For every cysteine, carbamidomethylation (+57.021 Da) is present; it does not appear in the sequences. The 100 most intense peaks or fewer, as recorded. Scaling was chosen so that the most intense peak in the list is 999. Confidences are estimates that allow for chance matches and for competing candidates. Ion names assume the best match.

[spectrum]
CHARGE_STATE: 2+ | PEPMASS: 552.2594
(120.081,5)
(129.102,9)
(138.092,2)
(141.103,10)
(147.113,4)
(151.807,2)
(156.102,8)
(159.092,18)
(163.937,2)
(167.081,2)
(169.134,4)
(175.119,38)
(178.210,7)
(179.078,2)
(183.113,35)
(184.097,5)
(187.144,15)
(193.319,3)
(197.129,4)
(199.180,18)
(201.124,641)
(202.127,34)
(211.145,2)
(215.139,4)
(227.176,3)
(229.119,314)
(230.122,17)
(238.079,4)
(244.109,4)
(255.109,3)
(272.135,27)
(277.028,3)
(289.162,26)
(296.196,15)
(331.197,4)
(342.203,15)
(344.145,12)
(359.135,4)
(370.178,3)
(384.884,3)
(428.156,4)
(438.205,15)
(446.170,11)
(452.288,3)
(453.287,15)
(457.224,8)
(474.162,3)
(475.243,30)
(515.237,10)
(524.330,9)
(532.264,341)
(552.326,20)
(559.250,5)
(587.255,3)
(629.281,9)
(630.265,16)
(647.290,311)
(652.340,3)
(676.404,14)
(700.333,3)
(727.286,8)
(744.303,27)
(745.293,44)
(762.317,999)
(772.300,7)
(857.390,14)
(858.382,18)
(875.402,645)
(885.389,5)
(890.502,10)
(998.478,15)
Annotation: 175.119: y1 +R | 289.162: y2 +N | 475.243: y3 +W | 532.264: y4 +G | 647.290: y5 +D | 762.317: y6 +D | 875.402: y7 +I | 438.205: y7^2 | 229.119: b2 +DL | 342.203: b3 +I | 629.281: b6 +DDG | 272.135: y2-NH3 | 515.237: y4-NH3 | 630.265: y5-NH3 | 744.303: y6-H2O | 745.293: y6-NH3 | 857.390: y7-H2O | 858.382: y7-NH3 | 201.124: a2 | 199.180: internal LI-CO | 227.176: internal LI | 244.109: internal GW | 344.145: internal IDD | 359.135: internal DGW | 474.162: internal DDGW | 159.092: imm. W | 202.127: a2 iso1 | 230.122: b2 iso1
Top candidate: DLIDDGWNR (99%)
Modified residues: none | Calculated monoisotopic mass: 1102.5043 Da | Cleavages seen: 7 of 8 | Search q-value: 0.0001 | Protein match: Putative rRNA methyltransferase (LOC113506023, A0A7E5WV27) | Species: Trichoplusia ni | Observed mass: 1102.504 Da

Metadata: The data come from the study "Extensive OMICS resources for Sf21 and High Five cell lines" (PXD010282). Organisms in this study: Spodoptera frugiperda and Trichoplusia ni. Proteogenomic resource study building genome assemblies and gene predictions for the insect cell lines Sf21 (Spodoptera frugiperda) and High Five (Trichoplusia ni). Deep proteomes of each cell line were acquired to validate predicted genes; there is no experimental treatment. Sample details: strain: High Five; material: cells; extract: tryptic peptides, high pH reversed-phase prefractionated; method: MaxQuant Andromeda peak list, HCD FTMS. The peptides result from digestion with trypsin. Fragment m/z values are singly charged equivalents where a charge could be assigned, and as recorded otherwise.